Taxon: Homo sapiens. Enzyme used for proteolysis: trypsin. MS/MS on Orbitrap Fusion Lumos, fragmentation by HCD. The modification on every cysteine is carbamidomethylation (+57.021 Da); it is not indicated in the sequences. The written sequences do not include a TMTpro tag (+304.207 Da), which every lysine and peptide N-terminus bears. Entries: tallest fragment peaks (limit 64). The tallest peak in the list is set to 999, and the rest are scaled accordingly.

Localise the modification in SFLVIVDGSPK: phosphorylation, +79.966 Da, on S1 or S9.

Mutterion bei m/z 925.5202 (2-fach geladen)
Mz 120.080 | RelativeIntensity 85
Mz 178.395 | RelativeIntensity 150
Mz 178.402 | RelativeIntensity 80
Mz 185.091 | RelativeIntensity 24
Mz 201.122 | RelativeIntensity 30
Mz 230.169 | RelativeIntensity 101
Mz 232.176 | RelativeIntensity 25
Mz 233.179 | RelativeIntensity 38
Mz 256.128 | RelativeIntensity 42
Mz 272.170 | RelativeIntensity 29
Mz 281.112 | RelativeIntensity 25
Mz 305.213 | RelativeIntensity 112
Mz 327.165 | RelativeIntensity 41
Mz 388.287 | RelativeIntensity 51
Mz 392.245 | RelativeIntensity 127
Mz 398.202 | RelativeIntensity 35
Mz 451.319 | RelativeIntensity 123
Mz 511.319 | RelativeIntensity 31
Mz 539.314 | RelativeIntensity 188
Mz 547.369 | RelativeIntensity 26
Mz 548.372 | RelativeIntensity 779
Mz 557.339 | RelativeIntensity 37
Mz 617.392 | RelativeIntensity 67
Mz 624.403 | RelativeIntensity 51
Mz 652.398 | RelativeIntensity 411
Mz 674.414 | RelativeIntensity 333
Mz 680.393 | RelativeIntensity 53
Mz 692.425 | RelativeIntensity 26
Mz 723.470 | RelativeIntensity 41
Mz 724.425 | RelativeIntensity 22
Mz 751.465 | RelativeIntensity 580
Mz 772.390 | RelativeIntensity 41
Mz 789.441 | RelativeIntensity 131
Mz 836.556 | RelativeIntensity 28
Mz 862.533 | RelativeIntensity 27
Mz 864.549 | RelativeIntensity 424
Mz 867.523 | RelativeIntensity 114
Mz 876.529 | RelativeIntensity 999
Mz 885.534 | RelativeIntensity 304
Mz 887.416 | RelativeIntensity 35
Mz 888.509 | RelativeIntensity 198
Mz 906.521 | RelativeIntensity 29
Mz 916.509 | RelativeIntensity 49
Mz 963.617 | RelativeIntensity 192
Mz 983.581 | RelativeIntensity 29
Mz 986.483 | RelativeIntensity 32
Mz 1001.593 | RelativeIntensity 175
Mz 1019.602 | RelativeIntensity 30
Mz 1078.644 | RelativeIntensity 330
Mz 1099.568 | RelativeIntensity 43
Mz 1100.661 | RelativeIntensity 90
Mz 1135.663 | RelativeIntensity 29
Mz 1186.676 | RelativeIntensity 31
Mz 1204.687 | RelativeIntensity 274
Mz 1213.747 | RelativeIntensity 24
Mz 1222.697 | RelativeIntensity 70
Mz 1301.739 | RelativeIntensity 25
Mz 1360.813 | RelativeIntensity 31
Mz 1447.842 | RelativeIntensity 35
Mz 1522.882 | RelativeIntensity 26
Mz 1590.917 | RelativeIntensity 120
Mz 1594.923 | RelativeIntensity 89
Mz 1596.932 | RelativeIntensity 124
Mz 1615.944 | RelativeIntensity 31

Assigned site S9: SFLVIVDGS(+79.97)PK. Take b3+ at 652.398, b4+ at 751.465 and b5+ at 864.549: this evidence fits S9 and not S1.

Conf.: secure, 99%
Peak assignments: 451.319 is y1+ | 548.372 is y2+ | 772.390 is y4+ | 887.416 is y5+ | 986.483 is y6+ | 1099.568 is y7+ | 392.245 is b1+ | 539.314 is b2+ | 652.398 is b3+ | 751.465 is b4+ | 864.549 is b5+ | 963.617 is b6+ | 1078.644 is b7+ | 1135.663 is b8+ | 617.392 is y3-H3PO4+ | 674.414 is y4-H3PO4+ | 789.441 is y5-H3PO4+ | 888.509 is y6-H3PO4+ | 1001.593 is y7-H3PO4+ | 1100.661 is y8-H3PO4+ | 1213.747 is y9-H3PO4+ | 1360.813 is y10-H3PO4+ | 1204.687 is b9-H3PO4+ | 1301.739 is b10-H3PO4+ | 511.319 is a2+ | 624.403 is a3+ | 723.470 is a4+ | 836.556 is a5+ | 876.529 is precursor-H3PO4++ | 916.509 is precursor-H2O++ | 120.080 is Imm-F | 305.213 is cleaved tag